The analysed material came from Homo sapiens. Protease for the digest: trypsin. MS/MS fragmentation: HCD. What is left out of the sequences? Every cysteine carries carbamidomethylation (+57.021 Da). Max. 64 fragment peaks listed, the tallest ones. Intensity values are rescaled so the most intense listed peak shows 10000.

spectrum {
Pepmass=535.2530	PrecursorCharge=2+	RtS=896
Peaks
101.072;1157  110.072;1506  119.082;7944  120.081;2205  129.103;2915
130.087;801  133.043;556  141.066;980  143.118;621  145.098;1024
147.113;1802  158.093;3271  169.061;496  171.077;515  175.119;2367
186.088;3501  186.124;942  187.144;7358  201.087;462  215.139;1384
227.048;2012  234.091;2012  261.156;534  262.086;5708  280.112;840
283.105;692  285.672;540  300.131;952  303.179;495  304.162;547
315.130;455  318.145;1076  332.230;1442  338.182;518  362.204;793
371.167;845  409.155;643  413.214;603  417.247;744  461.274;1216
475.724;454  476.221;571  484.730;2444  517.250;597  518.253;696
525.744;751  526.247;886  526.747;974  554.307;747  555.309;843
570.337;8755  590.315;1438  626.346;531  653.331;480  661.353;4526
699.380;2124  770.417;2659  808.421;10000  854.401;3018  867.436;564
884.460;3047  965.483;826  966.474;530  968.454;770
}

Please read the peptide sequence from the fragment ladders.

Taking the precursor at m/z 535.2530 with its charge of 2+, we get a neutral mass of 1068.491 Da.

y ions: C-terminus first, starting mass water plus a proton (19.018):
y1 147.113: +128.095 = K
y3 332.230: +185.117 = a gap, perhaps G + K
y4 461.274: +129.044 = E
y5 590.315: +129.041 = E
y6 661.353: +71.038 = A
y7 808.421: +147.068 = F
y8 968.454: +160.033 = C(+57.02)
Whole peptide (MH+) minus the last y ion: 101.04 = T

b-ion series, N-terminus onward, starting at 1.007 (a proton):
b2 262.086: +261.079 = a gap, perhaps C(+57.02) + T, or M(+15.99) + N
b3 409.155: +147.069 = F

These steps get as far as TCFAEE(185.117 Da)K, leaving the gaps open.

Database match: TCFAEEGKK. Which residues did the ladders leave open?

185.117 Da is GK, whose residues add up to 185.116.
Calculated mass 1068.491 Da; observed 1068.491 Da.

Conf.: very strong
Assigned peaks: 808.421 [y7] | 262.086 [b2] | 661.353 [y6] | 129.103 [y1-H2O] | 484.730 [y8^2+] | 120.081 [imm(F)] | 234.091 [a2] | 147.113 [y1] | 332.230 [y3] | 590.315 [y5] | 461.274 [y4] | 526.747 [p-H2O^2+ isotope] | 526.247 [p-H2O^2+] | 130.087 [y1-NH3] | 968.454 [y8] | 409.155 [b3] | 476.221 [y8-NH3^2+] | 133.043 [imm(C(cam))] | 475.724 [y8-H2O^2+]